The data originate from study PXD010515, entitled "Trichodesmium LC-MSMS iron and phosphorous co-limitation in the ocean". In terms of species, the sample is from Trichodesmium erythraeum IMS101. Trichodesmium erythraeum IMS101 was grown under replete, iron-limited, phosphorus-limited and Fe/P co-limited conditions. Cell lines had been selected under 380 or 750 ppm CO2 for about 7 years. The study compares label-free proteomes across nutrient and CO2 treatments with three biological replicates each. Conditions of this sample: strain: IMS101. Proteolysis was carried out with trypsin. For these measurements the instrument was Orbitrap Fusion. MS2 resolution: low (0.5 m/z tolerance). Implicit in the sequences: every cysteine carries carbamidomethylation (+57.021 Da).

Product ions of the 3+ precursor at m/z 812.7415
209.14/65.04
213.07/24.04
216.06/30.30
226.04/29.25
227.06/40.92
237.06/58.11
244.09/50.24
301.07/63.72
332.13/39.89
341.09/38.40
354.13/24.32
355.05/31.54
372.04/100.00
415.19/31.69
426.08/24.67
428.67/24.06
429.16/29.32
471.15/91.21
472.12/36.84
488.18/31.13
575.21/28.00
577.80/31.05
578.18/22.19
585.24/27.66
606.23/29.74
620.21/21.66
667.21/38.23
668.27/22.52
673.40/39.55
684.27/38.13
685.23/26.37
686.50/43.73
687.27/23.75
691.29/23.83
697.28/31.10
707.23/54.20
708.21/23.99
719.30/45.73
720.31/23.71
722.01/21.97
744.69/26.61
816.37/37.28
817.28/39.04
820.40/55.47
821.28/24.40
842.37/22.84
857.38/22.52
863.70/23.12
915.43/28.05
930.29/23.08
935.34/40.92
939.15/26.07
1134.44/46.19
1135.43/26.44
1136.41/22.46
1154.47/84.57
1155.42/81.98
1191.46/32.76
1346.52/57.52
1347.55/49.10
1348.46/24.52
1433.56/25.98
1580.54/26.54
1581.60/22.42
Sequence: HVLQQLHFSPDAQDISSLMNR, probability 99%
Modified residues: none
Chemical formula: C105H166N32O33S
Precursor error: +0.4 ppm
Bonds covered: 11 of 20
Protein: Fructose-1,6-bisphosphatase class 1 (fbp, Q118F5)
Position in protein: 30-50
Ion assignments:
209.14/65.04 "a2"
213.07/24.04 "n/a"
216.06/30.30 "n/a"
226.04/29.25 "n/a"
227.06/40.92 "n/a"
237.06/58.11 "b2"
244.09/50.24 "n/a"
301.07/63.72 "n/a"
332.13/39.89 "b3-H2O"
341.09/38.40 "n/a"
354.13/24.32 "y6^2"
355.05/31.54 "n/a"
372.04/100.00 "n/a"
415.19/31.69 "n/a"
426.08/24.67 "n/a"
428.67/24.06 "b7^2"
429.16/29.32 "n/a"
471.15/91.21 "n/a"
472.12/36.84 "n/a"
488.18/31.13 "n/a"
575.21/28.00 "n/a"
577.80/31.05 "n/a"
578.18/22.19 "a5"
585.24/27.66 "b10-H2O^2"
606.23/29.74 "b5"
620.21/21.66 "y5"
667.21/38.23 "n/a"
668.27/22.52 "n/a"
673.40/39.55 "n/a"
684.27/38.13 "n/a"
685.23/26.37 "n/a"
686.50/43.73 "n/a"
687.27/23.75 "n/a"
691.29/23.83 "a6"
697.28/31.10 "n/a"
707.23/54.20 "y6"
708.21/23.99 "y6+i"
719.30/45.73 "b6"
720.31/23.71 "b6+i"
722.01/21.97 "n/a"
744.69/26.61 "n/a"
816.37/37.28 "n/a"
817.28/39.04 "n/a"
820.40/55.47 "y7"
821.28/24.40 "y7+i"
842.37/22.84 "n/a"
857.38/22.52 "n/a"
863.70/23.12 "n/a"
915.43/28.05 "n/a"
930.29/23.08 "n/a"
935.34/40.92 "y8"
939.15/26.07 "n/a"
1134.44/46.19 "y10"
1135.43/26.44 "y10+i"
1136.41/22.46 "n/a"
1154.47/84.57 "n/a"
1155.42/81.98 "n/a"
1191.46/32.76 "n/a"
1346.52/57.52 "y12"
1347.55/49.10 "y12+i"
1348.46/24.52 "n/a"
1433.56/25.98 "y13"
1580.54/26.54 "y14"
1581.60/22.42 "y14+i"